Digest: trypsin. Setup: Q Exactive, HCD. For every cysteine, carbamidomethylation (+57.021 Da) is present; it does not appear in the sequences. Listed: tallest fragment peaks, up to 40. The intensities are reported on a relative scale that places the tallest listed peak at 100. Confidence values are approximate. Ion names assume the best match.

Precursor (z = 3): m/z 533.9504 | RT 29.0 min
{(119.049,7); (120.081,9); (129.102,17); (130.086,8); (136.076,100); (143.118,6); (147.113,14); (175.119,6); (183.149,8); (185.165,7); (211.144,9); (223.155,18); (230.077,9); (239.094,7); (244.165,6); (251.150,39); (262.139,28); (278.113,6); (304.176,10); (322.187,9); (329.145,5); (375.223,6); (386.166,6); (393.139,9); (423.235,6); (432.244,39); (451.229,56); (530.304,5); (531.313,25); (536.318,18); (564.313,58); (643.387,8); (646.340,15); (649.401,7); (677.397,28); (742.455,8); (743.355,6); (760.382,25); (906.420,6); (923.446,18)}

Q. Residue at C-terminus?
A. Lysine, symbol K.

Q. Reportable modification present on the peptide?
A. No, there is none to report.

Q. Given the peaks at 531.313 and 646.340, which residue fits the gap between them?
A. The gap amounts to 115.027; the matching residue is aspartate (D) at residue mass 115.027.

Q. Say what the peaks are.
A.
ion	m/z
y1 +K	147.113
y2 +D	262.139
y3 +L	375.223
y4 +G	432.244
y5 +V	531.313
y6 +D	646.340
y7 +N	760.382
y8 +Y	923.446
b2 +HL	251.150
b3 +A	322.187
b4 +E	451.229
b5 +I	564.313
b6 +L	677.397
y1-18	129.102
y1-17	130.086
y7-17	743.355
y8-17	906.420
b3-18	304.176
a2	223.155
a4	423.235
a5	536.318
a6	649.401
internal ND	230.077
internal YN	278.113
internal NDV	329.145
internal NDVG	386.166
internal YND	393.139
immonium Y	136.076

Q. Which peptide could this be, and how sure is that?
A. HLAEILYNDVGLDK [99%]